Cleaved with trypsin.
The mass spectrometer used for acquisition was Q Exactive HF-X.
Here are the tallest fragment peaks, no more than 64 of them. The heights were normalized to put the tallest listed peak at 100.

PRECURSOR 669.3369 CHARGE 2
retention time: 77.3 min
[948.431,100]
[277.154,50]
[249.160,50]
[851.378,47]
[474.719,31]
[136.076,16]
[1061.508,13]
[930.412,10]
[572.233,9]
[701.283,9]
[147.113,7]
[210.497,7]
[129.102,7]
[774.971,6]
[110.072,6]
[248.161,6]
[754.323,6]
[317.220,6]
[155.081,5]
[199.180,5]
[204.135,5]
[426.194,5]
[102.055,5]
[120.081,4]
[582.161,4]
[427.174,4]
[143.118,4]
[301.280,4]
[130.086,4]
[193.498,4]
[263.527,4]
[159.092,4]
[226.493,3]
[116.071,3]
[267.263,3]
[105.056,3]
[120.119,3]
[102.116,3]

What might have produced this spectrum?
LYLPPDFDETK
Match confidence: confident
Lower-ranked matches: none in contention

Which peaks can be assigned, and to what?
102.055 -> immonium E; 120.081 -> immonium F; 129.102 -> y1-H2O+; 130.086 -> y1-NH3+; 136.076 -> immonium Y; 147.113 -> y1+; 248.161 -> y2+; 249.160 -> a2+; 277.154 -> b2+; 426.194 -> y7++; 474.719 -> y8++; 572.233 -> internal PPDFD; 754.323 -> y6+; 851.378 -> y7+; 930.412 -> y8-H2O+; 948.431 -> y8+; 1061.508 -> y9+

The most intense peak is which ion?
m/z 948.431: y8+, the last 8 residues (PPDFDETK), charge 1+.

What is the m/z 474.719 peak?
At m/z 474.719 the ion is y8++, which denotes the last 8 residues (PPDFDETK), charge 2+.

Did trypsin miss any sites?
Missed sites: 0.